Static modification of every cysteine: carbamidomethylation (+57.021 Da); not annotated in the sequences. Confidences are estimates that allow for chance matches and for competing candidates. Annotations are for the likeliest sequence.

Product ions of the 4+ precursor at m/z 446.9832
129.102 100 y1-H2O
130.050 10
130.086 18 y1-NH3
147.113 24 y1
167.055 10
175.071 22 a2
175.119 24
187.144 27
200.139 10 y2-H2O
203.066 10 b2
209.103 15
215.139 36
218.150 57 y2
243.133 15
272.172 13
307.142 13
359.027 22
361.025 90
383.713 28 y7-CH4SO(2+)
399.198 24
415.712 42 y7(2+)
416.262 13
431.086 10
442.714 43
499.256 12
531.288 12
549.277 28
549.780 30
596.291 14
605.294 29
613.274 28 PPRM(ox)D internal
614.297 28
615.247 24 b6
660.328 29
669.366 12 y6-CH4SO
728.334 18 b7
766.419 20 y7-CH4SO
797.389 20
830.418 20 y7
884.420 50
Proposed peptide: DSAHGFLKVPPRM(ox)DAK - probable
Chemical formula: C78H125N23O23S
Monoisotopic mass: 1783.9039 Da
Precursor mass error: -0.1 ppm
Intensity explained: 41%
Backbone bonds with an ion: 6 of 15
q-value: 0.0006
Source protein: Serotransferrin (TF, P02787)
Residues: 316-331
Taxon: Homo sapiens

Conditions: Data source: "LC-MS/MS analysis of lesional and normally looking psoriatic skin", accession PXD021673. Sample organism: Homo sapiens. The enzyme used for digestion was trypsin. MS instrument: Q Exactive | fragmentation: HCD.